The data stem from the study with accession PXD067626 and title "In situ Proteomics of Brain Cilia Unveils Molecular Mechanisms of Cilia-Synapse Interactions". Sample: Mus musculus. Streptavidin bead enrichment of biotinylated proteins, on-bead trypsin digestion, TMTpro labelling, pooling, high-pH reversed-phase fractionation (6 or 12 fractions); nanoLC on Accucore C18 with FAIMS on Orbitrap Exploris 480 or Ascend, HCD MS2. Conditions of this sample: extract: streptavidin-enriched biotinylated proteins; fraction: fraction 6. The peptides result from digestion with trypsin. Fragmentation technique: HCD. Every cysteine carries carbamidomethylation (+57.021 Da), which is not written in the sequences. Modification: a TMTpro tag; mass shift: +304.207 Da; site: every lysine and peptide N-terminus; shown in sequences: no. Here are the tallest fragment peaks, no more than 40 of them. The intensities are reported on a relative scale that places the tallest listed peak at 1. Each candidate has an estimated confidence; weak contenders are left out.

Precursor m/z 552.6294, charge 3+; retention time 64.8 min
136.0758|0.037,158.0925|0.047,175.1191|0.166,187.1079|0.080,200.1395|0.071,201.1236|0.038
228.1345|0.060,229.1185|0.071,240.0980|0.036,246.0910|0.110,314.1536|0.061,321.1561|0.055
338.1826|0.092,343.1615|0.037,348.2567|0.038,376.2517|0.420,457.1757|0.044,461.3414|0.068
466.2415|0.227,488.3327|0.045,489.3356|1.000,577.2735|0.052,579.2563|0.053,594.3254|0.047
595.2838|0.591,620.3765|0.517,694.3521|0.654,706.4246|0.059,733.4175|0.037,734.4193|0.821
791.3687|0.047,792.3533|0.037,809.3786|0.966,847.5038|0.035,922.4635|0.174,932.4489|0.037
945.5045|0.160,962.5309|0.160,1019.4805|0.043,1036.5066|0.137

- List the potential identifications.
  AIMNLDVEQYR (near certain)

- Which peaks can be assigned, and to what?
  136.0758 → Y immonium
158.0925 → y1-NH3
175.1191 → y1
200.1395 → int. NL-CO
201.1236 → int. LD-CO
228.1345 → int. NL
229.1185 → int. LD
246.0910 → int. MN
321.1561 → y2-NH3
338.1826 → y2
343.1615 → int. NLD
348.2567 → a1
376.2517 → b1
461.3414 → a2
466.2415 → y3
489.3356 → b2
577.2735 → y4-H2O
595.2838 → y4
620.3765 → b3
694.3521 → y5
706.4246 → a4
734.4193 → b4
791.3687 → y6-H2O
792.3533 → y6-NH3
809.3786 → y6
847.5038 → b5
922.4635 → y7
945.5045 → b6-NH3
962.5309 → b6
1019.4805 → y8-NH3
1036.5066 → y8

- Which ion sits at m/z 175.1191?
  At m/z 175.1191: y1, corresponding to the last residue (R), charge 1+.

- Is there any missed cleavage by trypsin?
  None were missed.

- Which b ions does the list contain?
  b1, b2, b3, b4, b5 and b6.

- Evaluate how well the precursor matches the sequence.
  The error is -0.6 ppm, given a calculated m/z of 552.6297.